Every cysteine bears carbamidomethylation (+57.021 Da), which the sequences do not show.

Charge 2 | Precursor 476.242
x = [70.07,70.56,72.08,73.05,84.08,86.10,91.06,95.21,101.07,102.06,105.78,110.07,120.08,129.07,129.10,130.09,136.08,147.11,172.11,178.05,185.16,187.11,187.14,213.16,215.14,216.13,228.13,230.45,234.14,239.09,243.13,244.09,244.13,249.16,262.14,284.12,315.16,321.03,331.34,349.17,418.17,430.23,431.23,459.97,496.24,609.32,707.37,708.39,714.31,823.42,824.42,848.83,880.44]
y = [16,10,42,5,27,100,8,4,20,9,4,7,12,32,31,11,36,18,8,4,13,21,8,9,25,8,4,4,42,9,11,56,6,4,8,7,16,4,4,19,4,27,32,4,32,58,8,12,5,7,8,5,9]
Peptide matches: {"AGDVIFDSK": 0.99}
PTMs: none
Molecular formula: C42H66N10O15
Calculated monoisotopic mass: 950.4709 Da
Intensity explained: 63%
Bond coverage: 8 of 8
Specificity: one end was not made by the enzyme
Fragment matches: 72.08 immonium V; 84.08 immonium K-NH3; 86.10 immonium L/I; 101.07 a_2+; 120.08 immonium F; 129.07 b_2+; 129.10 y_1-H2O+; 130.09 y_1-NH3+; 147.11 y_1+; 185.16 internal VI-CO; 213.16 internal VI; 216.13 y_2-H2O+; 234.14 y_2+; 244.09 b_3+; 349.17 y_3+; 496.24 y_4+; 609.32 y_5+; 708.39 y_6+; 823.42 y_7+; 880.44 y_8+

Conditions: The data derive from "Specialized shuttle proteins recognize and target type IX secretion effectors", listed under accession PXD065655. This sample is of Flavobacterium johnsoniae origin. Experimental condition: strain: CJ1827 (streptomycin-resistant derivative of ATCC 17061); material: cell lysate; medium: Casitone Yeast Extract (CYE); extract: anti-GFP co-immunoprecipitation after DSSO cross-linking. Digestion of the proteins employed trypsin. Recorded on Q Exactive Plus. Multiply charged fragments may be listed at their singly charged m/z, since the data were charge-deconvoluted.